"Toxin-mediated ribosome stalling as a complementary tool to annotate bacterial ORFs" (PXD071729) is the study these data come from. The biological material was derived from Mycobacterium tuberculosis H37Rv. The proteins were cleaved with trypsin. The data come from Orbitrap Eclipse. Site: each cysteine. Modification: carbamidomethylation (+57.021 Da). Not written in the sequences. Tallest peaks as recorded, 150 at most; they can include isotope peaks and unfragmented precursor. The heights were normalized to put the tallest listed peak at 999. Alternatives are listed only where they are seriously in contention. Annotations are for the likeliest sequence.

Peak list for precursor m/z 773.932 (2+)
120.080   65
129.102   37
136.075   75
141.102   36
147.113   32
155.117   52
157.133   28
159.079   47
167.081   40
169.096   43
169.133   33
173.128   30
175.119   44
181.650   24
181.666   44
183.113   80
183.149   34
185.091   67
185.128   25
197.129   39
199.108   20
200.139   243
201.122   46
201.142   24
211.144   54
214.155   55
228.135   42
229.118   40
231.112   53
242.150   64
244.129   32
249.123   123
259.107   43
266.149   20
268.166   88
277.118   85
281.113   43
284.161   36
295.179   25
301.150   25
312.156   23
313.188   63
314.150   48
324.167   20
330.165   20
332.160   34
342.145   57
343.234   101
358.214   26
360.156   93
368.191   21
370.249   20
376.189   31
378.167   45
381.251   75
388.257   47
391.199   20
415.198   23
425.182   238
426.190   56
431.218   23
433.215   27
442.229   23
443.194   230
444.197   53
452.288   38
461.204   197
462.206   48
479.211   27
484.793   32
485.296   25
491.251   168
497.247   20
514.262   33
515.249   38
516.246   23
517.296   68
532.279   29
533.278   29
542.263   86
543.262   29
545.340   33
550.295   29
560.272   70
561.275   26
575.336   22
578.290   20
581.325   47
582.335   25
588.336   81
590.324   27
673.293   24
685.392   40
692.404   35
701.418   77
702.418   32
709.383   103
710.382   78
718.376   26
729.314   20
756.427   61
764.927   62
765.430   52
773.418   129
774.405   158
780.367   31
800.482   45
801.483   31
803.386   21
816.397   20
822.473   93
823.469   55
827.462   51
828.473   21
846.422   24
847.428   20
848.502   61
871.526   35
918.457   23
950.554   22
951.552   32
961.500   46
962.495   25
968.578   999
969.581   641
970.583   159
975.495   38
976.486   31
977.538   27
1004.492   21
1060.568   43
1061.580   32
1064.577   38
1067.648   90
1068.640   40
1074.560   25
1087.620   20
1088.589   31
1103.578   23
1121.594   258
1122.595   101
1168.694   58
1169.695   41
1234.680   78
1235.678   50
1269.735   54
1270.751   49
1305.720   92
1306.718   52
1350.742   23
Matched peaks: y1+ +R 175.119 | y5+ 545.340 | y6+ +F 692.404 | y8+ +GV 848.502 | y9+ +E 977.538 | y10+ +S 1064.577 | y11+ +G 1121.594 | y12+ +I 1234.680 | y13+ +A 1305.720 | b2+ +QL 242.150 | b3+ +A 313.188 | y11-H2O+ 1103.578 | b3-H2O+ 295.179 | a2+ 214.155 | precursor-H2O++ 764.927 | immonium F 120.080 | precursor-H2O++ isotope 765.430 | y11+ isotope 1122.595 | y12+ isotope 1235.678 | y13+ isotope 1306.718
Likeliest peptide: QLAIGSEGVFGVITR
Estimated probability: 90%
Explained intensity: 14%
Cleavages seen: 9 of 14
Organism: Mycobacterium tuberculosis
Further peaks fit a co-eluting peptide: EFTTVPAVLAEQLK, charge 2, m/z 773.43; its peaks: y1+ 147.113 | b2+ 277.118 | b3+ 378.167 | y3+ 388.257 | b4+ 479.211 | y4+ 517.296 | y5+ 588.336 | y6+ 701.418 | y7+ 800.482 | y8+ 871.526 | y9+ 968.578 | y10+ 1067.648 | y11+ 1168.694 | y12+ 1269.735